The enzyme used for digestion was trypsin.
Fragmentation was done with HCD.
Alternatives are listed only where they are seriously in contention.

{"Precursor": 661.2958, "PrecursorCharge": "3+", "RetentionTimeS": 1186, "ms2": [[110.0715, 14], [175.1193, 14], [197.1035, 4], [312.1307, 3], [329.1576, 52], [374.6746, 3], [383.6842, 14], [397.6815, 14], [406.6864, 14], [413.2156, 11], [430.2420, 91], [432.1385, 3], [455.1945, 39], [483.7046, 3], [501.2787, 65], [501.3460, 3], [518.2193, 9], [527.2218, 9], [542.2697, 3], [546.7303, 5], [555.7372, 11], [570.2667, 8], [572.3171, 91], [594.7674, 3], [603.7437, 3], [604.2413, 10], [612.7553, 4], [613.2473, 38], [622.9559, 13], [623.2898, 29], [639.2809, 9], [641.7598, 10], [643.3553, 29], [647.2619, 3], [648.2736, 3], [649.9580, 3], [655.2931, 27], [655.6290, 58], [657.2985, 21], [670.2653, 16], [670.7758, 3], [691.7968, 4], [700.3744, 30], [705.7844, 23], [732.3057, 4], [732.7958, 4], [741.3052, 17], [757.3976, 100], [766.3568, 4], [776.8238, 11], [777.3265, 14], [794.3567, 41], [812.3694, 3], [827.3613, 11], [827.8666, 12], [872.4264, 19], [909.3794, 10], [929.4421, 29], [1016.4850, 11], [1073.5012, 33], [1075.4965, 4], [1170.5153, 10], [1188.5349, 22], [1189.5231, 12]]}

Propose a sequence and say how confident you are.
DGRPGSSHN(deam)GSGDGGAAAPSAR [firm, 99%]

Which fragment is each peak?
* 175.1193 = y1
* 430.2420 = y4
* 501.2787 = y5
* 572.3171 = y6
* 643.3553 = y7
* 700.3744 = y8
* 757.3976 = y9
* 872.4264 = y10
* 929.4421 = y11
* 1016.4850 = y12
* 1073.5012 = y13
* 1188.5349 = y14
* 594.7674 = y14 2+
* 827.3613 = y19 2+
* 622.9559 = y21 3+
* 329.1576 = b3
* 570.2667 = b6
* 657.2985 = b7
* 794.3567 = b8
* 397.6815 = b8 2+
* 909.3794 = b9
* 455.1945 = b9 2+
* 483.7046 = b10 2+
* 527.2218 = b11 2+
* 555.7372 = b12 2+
* 613.2473 = b13 2+
* 641.7598 = b14 2+
* 670.2653 = b15 2+
* 705.7844 = b16 2+
* 741.3052 = b17 2+
* 776.8238 = b18 2+
* 413.2156 = y4-NH3
* 1170.5153 = y14-H2O
* 312.1307 = b3-NH3
* 639.2809 = b7-H2O
* 777.3265 = b8-NH3
* 518.2193 = b11-H2O 2+
* 546.7303 = b12-H2O 2+
* 604.2413 = b13-H2O 2+
* 732.3057 = b17-H2O 2+
* 732.7958 = b17-NH3 2+
* 542.2697 = a6
* 766.3568 = a8
* 655.2931 = p-H2O 3+
* 110.0715 = H immonium
* 623.2898 = y21 3+ isotope
* 655.6290 = p-H2O 3+ isotope
* 827.8666 = y19 2+ isotope